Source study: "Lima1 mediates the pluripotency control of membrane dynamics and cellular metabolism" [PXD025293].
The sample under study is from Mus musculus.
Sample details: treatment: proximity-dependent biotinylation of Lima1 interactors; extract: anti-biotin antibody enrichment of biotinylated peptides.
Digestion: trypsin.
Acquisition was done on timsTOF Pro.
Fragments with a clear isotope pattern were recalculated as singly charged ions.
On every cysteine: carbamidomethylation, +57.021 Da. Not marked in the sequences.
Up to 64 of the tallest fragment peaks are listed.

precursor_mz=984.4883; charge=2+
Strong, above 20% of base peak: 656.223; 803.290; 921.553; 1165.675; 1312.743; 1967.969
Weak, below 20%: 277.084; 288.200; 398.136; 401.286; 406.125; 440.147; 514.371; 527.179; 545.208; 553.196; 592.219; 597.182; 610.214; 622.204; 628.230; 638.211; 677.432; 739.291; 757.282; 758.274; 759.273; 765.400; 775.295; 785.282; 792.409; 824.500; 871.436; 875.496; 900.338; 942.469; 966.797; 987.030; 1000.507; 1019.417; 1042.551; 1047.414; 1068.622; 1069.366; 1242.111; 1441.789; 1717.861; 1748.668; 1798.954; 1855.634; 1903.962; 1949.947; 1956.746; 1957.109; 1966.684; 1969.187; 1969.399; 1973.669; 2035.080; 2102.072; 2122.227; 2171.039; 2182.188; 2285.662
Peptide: SYM(ox)EEFPFPFYIILR
Match confidence: secure, 99%
Modifications: oxidation on M3; Calculated mass: 1966.9539 Da; Precursor error: +4.1 ppm; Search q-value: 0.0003; Precursor neutral mass: 1966.962 Da
What each peak is: y2 (288.200), y3 (401.286), y4 (514.371), y5 (677.432), y6 (824.500), y7 (921.553), y8 (1068.622), y9 (1165.675), y10 (1312.743), y11 (1441.789), y13 (1717.861), b3 (398.136), b4 (527.179), b5 (656.223), b6 (803.290), b7 (900.338), b8 (1047.414), b5-CH4SO (592.219), b5-H2O (638.211), b6-CH4SO (739.291), b6-H2O (785.282), a5 (628.230), a6 (775.295), a8 (1019.417), parent (1967.969), internal M(ox)E (277.084), internal M(ox)EE (406.125), internal YM(ox)E (440.147), internal M(ox)EEF (553.196), internal PFPFYI (765.400)